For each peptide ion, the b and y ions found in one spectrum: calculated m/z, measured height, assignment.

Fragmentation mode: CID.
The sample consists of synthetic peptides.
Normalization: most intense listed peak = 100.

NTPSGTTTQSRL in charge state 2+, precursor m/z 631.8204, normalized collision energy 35
216.098(3) [b2]
288.203(1) [y2]
313.151(1) [b3]
375.235(2) [y3]
400.183(1) [b4]
432.233(1) [y8 2+]
457.204(1) [b5]
475.749(1) [y9 2+]
503.294(1) [y4]
524.275(100) [y10 2+]
566.273(5) [b11 2+]
574.799(3) [y11 2+]
604.341(2) [y5]
659.299(1) [b7]
705.389(2) [y6]
760.347(1) [b8]
806.437(1) [y7]
863.458(2) [y8]
888.406(1) [b9]
950.490(1) [y9]
975.438(1) [b10]
1047.543(15) [y10]
1131.539(1) [b11]

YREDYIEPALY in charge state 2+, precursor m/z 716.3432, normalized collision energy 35
295.165(5) [y2]
320.172(1) [b2]
364.156(1) [b5 2+]
366.202(1) [y3]
449.214(1) [b3]
463.255(23) [y4]
485.219(1) [b7 2+]
533.746(2) [b8 2+]
564.241(2) [b4]
569.264(29) [b9 2+]
592.298(8) [y5]
625.806(100) [b10 2+]
634.812(9) [y10 2+]
705.382(2) [y6]
727.305(1) [b5]
840.389(11) [b6]
868.445(2) [y7]
969.431(34) [b7]
1066.484(1) [b8]
1112.515(1) [y9]
1137.521(11) [b9]
1250.605(4) [b10]
1268.616(1) [y10]

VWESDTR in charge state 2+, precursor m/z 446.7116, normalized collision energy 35
175.119(1) [y1]
276.167(24) [y2]
286.155(53) [b2]
304.138(1) [y5 2+]
391.194(2) [y3]
397.177(9) [y6 2+]
415.198(10) [b3]
478.226(19) [y4]
502.230(1) [b4]
607.268(100) [y5]
617.257(14) [b5]
718.304(1) [b6]
793.348(6) [y6]

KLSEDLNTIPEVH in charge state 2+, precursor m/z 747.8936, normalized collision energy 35
242.186(1) [b2]
255.145(12) [y2]
329.218(1) [b3]
348.190(1) [y6 2+]
384.188(1) [y3]
405.211(1) [y7 2+]
451.235(1) [b8 2+]
458.261(2) [b4]
481.241(93) [y4]
507.777(1) [b9 2+]
519.267(1) [y9 2+]
556.303(1) [b10 2+]
573.288(8) [b5]
583.788(1) [y10 2+]
594.325(10) [y5]
620.825(1) [b11 2+]
627.304(1) [y11 2+]
670.359(2) [b12 2+]
683.846(1) [y12 2+]
686.372(7) [b6]
695.372(6) [y6]
800.415(5) [b7]
809.415(8) [y7]
901.463(8) [b8]
922.499(10) [y8]
1014.547(100) [b9]
1037.526(6) [y9]
1111.599(1) [b10]
1166.569(2) [y10]
1240.642(18) [b11]
1253.601(11) [y11]
1339.710(34) [b12]
1366.685(6) [y12]

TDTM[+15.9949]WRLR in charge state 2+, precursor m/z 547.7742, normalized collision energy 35
175.119(2) [y1]
217.082(2) [b2]
288.203(2) [y2]
315.695(1) [y4 2+]
318.130(1) [b3]
389.213(1) [y5 2+]
404.176(1) [b6 2+]
439.737(100) [y6 2+]
444.304(1) [y3]
460.718(1) [b7 2+]
465.165(1) [b4]
497.250(1) [y7 2+]
630.383(1) [y4]
651.244(1) [b5]
777.419(1) [y5]
807.345(2) [b6]
920.429(3) [b7]

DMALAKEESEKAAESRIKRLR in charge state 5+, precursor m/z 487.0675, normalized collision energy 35
175.119(5) [y1]
191.471(1) [y4 3+]
229.166(5) [y5 3+]
247.075(13) [b2]
281.200(1) [y6 3+]
288.203(5) [y2]
310.210(92) [y7 3+]
318.112(9) [b3]
343.245(3) [y5 2+]
353.224(2) [y8 3+]
380.189(1) [b7 2+]
400.583(9) [y10 3+]
411.532(10) [b11 3+]
421.296(2) [y6 2+]
431.196(6) [b4]
435.211(4) [b12 3+]
443.281(12) [y11 3+]
444.304(9) [y3]
444.710(9) [b8 2+]
458.891(14) [b13 3+]
515.306(17) [y13 3+]
529.333(100) [y8 2+]
530.915(8) [b15 3+]
558.320(18) [y14 3+]
564.852(13) [y9 2+]
582.949(11) [b16 3+]
600.370(11) [y10 2+]
601.334(31) [y15 3+]
616.795(19) [b11 2+]
630.328(2) [b6]
652.314(3) [b12 2+]
663.342(2) [b18 3+]
664.418(5) [y11 2+]
667.711(26) [y17 3+]
685.483(2) [y5]
687.832(2) [b13 2+]
705.406(2) [y18 3+]
715.376(2) [b19 3+]
752.353(12) [b14 2+]
759.371(3) [b7]
772.455(2) [y13 2+]
772.765(2) [y20 3+]
795.869(1) [b15 2+]
836.976(1) [y14 2+]
841.584(1) [y6]
888.413(3) [b8]
901.498(1) [y15 2+]
928.616(1) [y7]
930.462(1) [b17 2+]
975.445(1) [b9]
1104.488(1) [b10]
1232.583(1) [b11]
1303.620(1) [b12]
1327.828(1) [y11]

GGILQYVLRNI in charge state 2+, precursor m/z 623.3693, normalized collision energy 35
228.134(5) [b3]
246.145(19) [y2]
341.218(6) [b4]
389.235(2) [y6 2+]
402.246(43) [y3]
453.264(2) [y7 2+]
469.277(8) [b5]
500.801(59) [b9 2+]
515.330(25) [y4]
557.822(79) [b10 2+]
566.348(11) [y9 2+]
614.398(45) [y5]
632.340(2) [b6]
731.409(17) [b7]
777.462(20) [y6]
844.493(37) [b8]
905.520(12) [y7]
1000.594(100) [b9]
1018.604(3) [y8]
1114.637(6) [b10]
1131.688(1) [y9]